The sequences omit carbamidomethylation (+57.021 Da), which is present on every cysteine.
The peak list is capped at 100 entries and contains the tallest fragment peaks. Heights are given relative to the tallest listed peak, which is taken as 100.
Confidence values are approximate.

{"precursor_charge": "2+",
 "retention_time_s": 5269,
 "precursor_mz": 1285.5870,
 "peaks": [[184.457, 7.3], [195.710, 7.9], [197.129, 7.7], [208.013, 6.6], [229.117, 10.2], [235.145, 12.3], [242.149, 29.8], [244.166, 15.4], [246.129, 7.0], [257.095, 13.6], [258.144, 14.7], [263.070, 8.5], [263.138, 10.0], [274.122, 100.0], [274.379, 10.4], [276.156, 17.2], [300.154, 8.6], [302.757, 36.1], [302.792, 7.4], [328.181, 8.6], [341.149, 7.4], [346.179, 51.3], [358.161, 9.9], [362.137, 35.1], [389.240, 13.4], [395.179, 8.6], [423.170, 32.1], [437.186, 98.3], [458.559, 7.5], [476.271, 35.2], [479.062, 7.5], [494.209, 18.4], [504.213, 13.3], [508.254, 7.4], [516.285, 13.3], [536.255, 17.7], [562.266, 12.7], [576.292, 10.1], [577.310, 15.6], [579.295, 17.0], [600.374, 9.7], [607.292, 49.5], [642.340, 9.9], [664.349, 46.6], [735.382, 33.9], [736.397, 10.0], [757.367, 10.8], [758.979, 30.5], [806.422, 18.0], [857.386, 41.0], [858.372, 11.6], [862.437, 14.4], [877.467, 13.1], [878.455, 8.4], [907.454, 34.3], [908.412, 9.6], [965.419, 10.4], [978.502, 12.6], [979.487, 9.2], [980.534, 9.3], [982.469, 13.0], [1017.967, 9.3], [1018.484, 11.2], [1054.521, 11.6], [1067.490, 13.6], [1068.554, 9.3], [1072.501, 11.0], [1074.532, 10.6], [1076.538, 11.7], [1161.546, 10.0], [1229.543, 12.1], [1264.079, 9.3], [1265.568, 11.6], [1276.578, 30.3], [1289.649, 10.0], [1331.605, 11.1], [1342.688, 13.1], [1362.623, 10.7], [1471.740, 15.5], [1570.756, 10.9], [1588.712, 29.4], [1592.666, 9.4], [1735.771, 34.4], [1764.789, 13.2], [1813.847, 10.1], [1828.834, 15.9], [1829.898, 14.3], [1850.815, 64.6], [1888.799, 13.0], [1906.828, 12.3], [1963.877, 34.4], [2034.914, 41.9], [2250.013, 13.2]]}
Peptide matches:
- LCYVALDFEQEMATAAASTSLEK with a sodium ion in place of a proton (+21.982 Da); the site is not settled | fairly high
Assigned peaks: 229.117 (internal LD) | 235.145 (internal YV-CO) | 246.129 (a2) | 258.144 (y2-H2O) | 263.138 (internal YV) | 274.122 (b2) | 276.156 (y2) | 300.154 (internal ALD) | 389.240 (y3) | 423.170 (internal CYV) | 437.186 (b3) | 476.271 (y4) | 494.209 (internal CYVA) | 536.255 (b4) | 577.310 (y5) | 579.295 (a5) | 607.292 (b5) | 664.349 (y6) | 735.382 (y7) | 806.422 (y8) | 877.467 (y9) | 978.502 (y10) | 982.469 (b8) | 1017.967 (y19^2+) | 1067.490 (y20^2+) | 1276.578 (prec-H2O^2+) | 1331.605 (y13) | 1588.712 (y15) | 1592.666 (b13) | 1735.771 (y16) | 1764.789 (b15) | 1850.815 (y17) | 1888.799 (b17-H2O) | 1906.828 (b17) | 1963.877 (y18) | 2034.914 (y19)

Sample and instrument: Sample organism: Drosophila melanogaster. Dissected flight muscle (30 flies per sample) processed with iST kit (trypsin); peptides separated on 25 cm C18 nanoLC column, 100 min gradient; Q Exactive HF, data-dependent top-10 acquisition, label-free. Sample conditions: material: flight muscle. The protease used was trypsin. Acquisition: HCD on Q Exactive HF.